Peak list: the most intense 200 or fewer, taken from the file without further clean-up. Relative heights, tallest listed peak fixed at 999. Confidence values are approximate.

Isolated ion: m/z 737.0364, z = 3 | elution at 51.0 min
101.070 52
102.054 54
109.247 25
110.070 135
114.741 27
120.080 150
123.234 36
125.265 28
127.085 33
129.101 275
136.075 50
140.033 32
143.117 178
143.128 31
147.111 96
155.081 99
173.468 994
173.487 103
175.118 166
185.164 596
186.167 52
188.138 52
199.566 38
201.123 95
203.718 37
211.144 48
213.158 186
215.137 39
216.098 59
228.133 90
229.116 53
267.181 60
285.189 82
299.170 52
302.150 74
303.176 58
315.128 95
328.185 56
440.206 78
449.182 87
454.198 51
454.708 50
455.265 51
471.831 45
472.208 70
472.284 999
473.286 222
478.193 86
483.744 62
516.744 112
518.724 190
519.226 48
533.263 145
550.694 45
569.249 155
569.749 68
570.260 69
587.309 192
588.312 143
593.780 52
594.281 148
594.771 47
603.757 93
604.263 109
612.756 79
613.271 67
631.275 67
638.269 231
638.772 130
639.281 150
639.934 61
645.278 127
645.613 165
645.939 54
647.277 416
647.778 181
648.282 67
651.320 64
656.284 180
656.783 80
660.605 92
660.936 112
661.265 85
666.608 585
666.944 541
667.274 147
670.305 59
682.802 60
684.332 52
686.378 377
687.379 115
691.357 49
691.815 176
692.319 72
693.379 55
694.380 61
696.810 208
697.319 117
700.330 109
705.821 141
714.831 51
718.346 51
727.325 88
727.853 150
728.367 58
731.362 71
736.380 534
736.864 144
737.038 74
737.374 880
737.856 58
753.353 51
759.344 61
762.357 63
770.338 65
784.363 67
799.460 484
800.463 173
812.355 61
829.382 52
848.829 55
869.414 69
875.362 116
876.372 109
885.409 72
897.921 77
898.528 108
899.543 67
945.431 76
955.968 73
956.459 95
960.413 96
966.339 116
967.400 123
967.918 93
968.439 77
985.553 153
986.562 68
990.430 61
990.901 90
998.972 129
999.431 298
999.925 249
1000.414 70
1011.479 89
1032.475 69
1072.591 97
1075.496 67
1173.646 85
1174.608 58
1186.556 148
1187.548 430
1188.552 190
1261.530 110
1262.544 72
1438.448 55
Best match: LVN(deam)SHSMHETSSVLVDPVTR (firm)
Monoisotopic mass: 2208.0845 Da; Mass error: +1.3 ppm; Backbone bonds with an ion: 12 of 19; Observed mass: 2208.087 Da; Residues the ladder does not order: L1-V2, S4-M7, H8-E9, P17-T19
Explained peaks:
175.118 → y1
472.284 → y4
587.309 → y5
686.378 → y6
799.460 → y7
898.528 → y8
985.553 → y9
1072.591 → y10
1173.646 → y11
998.972 → y18²⁺
213.158 → b2
328.185 → b3
770.338 → b7
518.724 → b9²⁺
569.249 → b10²⁺
656.284 → b12²⁺
705.821 → b13²⁺
762.357 → b14²⁺
228.133 → y4-NH3²⁺
603.757 → b11-H2O²⁺
647.277 → b12-H2O²⁺
696.810 → b13-H2O²⁺
753.353 → b14-H2O²⁺
185.164 → a2
102.054 → E immonium
110.070 → H immonium
186.167 → a2 13C
473.286 → y4 13C
519.226 → b9²⁺ 13C
569.749 → b10²⁺ 13C
588.312 → y5 13C
604.263 → b11-H2O²⁺ 13C
647.778 → b12-H2O²⁺ 13C
648.282 → b12-H2O²⁺ 13C2
656.783 → b12²⁺ 13C
687.379 → y6 13C
800.463 → y7 13C
986.562 → y9 13C

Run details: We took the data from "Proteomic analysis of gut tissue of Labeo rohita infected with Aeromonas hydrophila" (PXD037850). The sample is from Labeo rohita. Conditions of this sample: material: intestine tissue; treatment: vehicle (PBS injection); time: 48 hours post infection. Protease used: trypsin. Acquired on Orbitrap Fusion with HCD.